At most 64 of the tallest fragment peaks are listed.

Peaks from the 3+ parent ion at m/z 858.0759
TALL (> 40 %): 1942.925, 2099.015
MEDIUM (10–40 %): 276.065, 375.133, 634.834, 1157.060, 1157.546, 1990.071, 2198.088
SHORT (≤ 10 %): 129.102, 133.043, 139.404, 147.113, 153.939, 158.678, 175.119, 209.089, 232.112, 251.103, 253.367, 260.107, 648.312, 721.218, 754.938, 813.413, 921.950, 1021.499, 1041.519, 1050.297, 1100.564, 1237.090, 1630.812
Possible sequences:
1. VC(+57.02)DVGVTTDEIDRVVHEAC(+57.02)IER 0.90
Modifications: carbamidomethylation on C2 and carbamidomethylation on C19 | Formula: C105H174N32O39S2 | Theoretical neutral mass: 2571.2057 Da | Mass error: +0.1 ppm | Bond coverage: 10 of 21 | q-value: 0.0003 | Protein match: Methionine aminopeptidase (LOC113500545, A0A7E5W902) | Residues: 145-166 | Species: Trichoplusia ni | Precursor neutral mass: 2571.206 Da
Explained peaks: immonium C(cam) 133.043; y1 175.119; a2 232.112; b2 260.107; internal C(+57.02)D 276.065; b3 375.133; y10++ 634.834; y5 648.312; y13++ 813.413; y17++ 1021.499; y20++ 1157.060; y21++ 1237.090; y16 1942.925; y18 2099.015; y19 2198.088

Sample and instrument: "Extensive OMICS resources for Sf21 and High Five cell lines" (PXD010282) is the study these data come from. Species in the dataset: Spodoptera frugiperda and Trichoplusia ni. Sample conditions: strain: High Five; material: cells; extract: tryptic peptides, high pH reversed-phase prefractionated; method: MaxQuant Andromeda peak list, HCD FTMS. The protease here was trypsin. Charge deconvolution was applied to those fragments whose charge was readable.